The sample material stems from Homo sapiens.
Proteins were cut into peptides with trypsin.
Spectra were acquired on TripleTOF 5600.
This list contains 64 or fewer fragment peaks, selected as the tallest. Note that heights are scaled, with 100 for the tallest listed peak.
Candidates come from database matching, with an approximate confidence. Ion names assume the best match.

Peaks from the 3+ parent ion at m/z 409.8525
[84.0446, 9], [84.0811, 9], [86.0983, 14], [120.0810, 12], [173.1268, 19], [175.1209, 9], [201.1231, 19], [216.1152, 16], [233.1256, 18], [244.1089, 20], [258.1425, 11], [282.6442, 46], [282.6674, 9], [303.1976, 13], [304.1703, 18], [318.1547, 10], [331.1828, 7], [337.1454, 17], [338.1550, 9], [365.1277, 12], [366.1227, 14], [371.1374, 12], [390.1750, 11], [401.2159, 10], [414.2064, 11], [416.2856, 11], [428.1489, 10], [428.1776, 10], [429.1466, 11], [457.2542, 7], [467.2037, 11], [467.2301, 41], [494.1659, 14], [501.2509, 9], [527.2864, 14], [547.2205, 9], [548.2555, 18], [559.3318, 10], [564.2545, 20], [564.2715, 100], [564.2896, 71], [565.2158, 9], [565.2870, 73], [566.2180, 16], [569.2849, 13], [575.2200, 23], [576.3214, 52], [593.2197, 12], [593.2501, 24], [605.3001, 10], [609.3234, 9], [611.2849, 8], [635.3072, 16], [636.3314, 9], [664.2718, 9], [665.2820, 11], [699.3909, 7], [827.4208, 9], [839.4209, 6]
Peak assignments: 564.2715 = y4; 282.6442 = y4^2; 467.2301 = y3; 593.2501 = b5; 575.2200 = b5-18; 201.1231 = a2; 635.3072 = y5; 371.1374 = b3-18; 120.0810 = imm. F; 365.1277 = int C[+57.0215]GF; 318.1547 = y5^2; 664.2718 = b6; 84.0446 = imm. E-18; 175.1209 = y1; 839.4209 = y7
Match: EVC[+57.0215]GFAPYER [0.99]
Mods: carbamidomethylation on C3
Formula: C54H78N14O17S
Error: -2.7 ppm
Intensity explained: 34%
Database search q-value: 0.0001
Species: Homo sapiens
Precursor neutral mass: 1226.536 Da